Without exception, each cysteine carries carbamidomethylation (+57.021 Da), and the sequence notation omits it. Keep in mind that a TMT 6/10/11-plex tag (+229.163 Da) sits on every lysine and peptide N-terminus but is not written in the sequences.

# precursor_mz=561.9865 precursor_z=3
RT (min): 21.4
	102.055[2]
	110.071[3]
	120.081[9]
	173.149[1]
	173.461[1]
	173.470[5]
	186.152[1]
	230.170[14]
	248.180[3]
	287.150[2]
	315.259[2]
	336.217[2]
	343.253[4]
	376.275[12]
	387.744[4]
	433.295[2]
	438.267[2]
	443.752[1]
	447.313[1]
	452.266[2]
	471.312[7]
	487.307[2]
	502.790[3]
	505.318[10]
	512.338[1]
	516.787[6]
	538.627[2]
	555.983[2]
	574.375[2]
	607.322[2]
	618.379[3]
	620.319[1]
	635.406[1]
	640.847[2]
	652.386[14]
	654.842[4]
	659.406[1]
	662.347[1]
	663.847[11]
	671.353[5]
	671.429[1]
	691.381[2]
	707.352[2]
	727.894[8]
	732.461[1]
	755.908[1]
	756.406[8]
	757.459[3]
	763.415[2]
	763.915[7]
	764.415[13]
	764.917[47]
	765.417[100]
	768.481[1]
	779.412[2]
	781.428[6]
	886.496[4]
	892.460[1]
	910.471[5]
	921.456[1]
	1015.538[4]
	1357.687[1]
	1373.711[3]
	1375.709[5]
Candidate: LQFREEFEK [99%]
Mods: only the fixed ones
Chemical formula: C72[13C]8H124N16[15N]2O21
Calculated monoisotopic mass: 1682.9398 Da
Precursor error: -1.2 ppm
Bond coverage: 8 of 8
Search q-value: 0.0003
Source protein: ADP-ribosylhydrolase ARH3 (CTHT_0064750, G0SG22)
Residues: 339-347
Organism: Chaetomium thermophilum
Fragment annotation:
- whole tag, 230.170
- y3, 652.386
- y1, 376.275
- y2, 505.318
- F immonium, 120.081
- b2, 471.312
- b6^2+, 516.787
- y4, 781.428
- y5, 910.471
- y8^2+, 671.353
- b4^2+, 387.744
- b5-17, 886.496
- b8^2+, 654.842
- b6-17, 1015.538
- b1, 343.253
- b3, 618.379
- b4-17, 757.459
- y4-18, 763.415
- E immonium, 102.055
- y2-18, 487.307
- y7^2+, 607.322
- p-18^3+, 555.983
- b5^2+, 452.266
- a1, 315.259
- b5-17^2+, 443.752
- y5-18, 892.460
- y8-18^2+, 662.347

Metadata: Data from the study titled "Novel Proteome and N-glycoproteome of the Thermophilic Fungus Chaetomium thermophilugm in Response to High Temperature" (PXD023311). organism=Thermochaetoides thermophila. Experimental condition: strain: CGMCC 3.17990; material: mycelium; medium: CCM medium; time: 3 days growth; temperature: 30, 50 and 55 °C mixed in one TMT set; fraction: 1. Protein digestion was performed with trypsin. Data were collected with HCD fragmentation on Q Exactive Plus.